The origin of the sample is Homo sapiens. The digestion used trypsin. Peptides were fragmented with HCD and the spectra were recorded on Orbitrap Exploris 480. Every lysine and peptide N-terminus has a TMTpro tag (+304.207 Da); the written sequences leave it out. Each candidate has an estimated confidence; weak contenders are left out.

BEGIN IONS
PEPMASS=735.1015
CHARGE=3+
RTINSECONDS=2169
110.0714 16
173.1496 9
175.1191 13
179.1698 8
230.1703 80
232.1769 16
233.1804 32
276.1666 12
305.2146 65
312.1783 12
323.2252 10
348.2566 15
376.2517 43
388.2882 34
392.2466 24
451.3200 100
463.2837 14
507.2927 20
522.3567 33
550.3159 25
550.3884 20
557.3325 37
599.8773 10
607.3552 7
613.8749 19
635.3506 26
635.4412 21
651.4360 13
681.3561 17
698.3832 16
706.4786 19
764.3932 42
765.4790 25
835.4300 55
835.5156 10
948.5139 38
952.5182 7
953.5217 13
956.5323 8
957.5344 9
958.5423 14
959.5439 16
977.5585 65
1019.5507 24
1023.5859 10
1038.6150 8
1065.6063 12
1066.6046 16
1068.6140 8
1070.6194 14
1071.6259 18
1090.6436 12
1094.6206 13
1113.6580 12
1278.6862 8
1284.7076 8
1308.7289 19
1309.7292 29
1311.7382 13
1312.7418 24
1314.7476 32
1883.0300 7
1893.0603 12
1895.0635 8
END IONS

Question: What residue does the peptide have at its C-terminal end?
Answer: K, lysine.

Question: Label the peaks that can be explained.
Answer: y1 +K (451.3200), y2 +V (550.3884), y3 +T (651.4360), y4 +N (765.4790), y6 +PD (977.5585), y7 +L (1090.6436), b1 +S (392.2466), b2 +A (463.2837), b3 +S (550.3159), b4 +M (681.3561), b5 +K (1113.6580), b5^2+ (557.3325), b6^2+ +L (613.8749), y6-H2O (959.5439), intact tag (305.2146)

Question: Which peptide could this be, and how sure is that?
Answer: SASMKLPDNTVK 99%

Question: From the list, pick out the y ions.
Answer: y1, y2, y3, y4, y6 and y7.

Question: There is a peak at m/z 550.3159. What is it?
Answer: m/z 550.3159 = b3; the first 3 residues (SAS), charge 1+.

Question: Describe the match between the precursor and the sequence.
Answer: Theoretical m/z 735.1027; mass error -1.7 ppm.